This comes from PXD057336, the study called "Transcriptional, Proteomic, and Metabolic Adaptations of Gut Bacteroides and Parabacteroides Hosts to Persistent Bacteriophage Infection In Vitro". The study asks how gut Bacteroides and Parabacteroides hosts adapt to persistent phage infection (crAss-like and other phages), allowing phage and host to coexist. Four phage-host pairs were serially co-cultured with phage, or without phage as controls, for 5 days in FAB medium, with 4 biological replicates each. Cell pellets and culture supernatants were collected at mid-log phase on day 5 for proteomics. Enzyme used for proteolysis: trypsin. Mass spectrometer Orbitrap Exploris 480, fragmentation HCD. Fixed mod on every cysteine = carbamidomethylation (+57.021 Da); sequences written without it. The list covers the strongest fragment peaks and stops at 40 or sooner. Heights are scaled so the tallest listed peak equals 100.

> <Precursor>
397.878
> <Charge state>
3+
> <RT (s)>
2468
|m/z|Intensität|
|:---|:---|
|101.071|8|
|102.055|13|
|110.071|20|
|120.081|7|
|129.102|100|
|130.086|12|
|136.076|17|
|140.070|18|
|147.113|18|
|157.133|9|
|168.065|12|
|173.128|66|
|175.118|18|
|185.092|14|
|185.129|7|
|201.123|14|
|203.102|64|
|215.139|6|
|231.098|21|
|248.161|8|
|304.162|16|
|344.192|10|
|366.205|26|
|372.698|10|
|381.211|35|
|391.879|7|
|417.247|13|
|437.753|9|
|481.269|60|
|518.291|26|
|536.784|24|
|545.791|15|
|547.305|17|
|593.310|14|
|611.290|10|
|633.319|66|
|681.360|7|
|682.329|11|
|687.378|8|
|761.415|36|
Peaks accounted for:
- int SL-CO, 173.128
- y5, 633.319
- a2, 203.102
- y8 2+, 481.269
- y6, 761.415
- y6 2+, 381.211
- y4, 518.291
- y9-H2O 2+, 536.784
- b2, 231.098
- y1, 175.118
- y2, 304.162
- y9 2+, 545.791
- int SL, 201.123
- y3, 417.247
- imm(E), 102.055
- y6-NH3 2+, 372.698
- y7 2+, 437.753
- prec-H2O 3+, 391.879
- int TI, 215.139
Rank 1: TESLKDTIER [99%]
Elemental formula: C49H86N14O20
Theoretical neutral mass: 1190.6143 Da
Cleavages seen: 9 of 9
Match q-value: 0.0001
Neutral mass: 1190.612 Da